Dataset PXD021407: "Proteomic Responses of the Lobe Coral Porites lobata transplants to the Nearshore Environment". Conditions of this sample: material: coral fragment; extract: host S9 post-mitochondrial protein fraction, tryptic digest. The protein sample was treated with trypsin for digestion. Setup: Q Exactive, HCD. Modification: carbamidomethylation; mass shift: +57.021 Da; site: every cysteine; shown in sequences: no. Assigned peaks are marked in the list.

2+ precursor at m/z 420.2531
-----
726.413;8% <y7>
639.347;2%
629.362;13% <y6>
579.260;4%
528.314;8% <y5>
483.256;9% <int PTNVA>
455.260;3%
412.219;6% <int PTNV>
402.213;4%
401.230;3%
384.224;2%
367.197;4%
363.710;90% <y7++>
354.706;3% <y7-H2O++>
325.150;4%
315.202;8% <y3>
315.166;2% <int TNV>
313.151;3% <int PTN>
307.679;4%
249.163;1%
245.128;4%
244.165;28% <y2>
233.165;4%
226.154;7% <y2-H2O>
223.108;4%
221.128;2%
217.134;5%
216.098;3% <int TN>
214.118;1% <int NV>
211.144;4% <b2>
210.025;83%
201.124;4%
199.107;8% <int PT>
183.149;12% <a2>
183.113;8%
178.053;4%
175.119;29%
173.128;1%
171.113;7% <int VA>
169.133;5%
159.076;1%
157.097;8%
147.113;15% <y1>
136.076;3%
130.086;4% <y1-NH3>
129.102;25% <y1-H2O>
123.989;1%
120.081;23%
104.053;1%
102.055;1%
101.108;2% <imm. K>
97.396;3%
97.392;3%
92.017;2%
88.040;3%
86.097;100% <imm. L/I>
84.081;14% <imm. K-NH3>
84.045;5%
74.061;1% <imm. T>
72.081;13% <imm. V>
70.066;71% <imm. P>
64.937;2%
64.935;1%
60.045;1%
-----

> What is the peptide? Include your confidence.
LPTNVAPK
Probability: 0.98

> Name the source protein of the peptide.
Aminopeptidase (PLOB_00022238, A0ABN8NND9), residues 60 to 67.

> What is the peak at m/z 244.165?
What appears at m/z 244.165 is y2, namely the last 2 residues (PK), charge 1+.

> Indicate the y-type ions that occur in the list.
y1, y2, y3, y5, y6 and y7.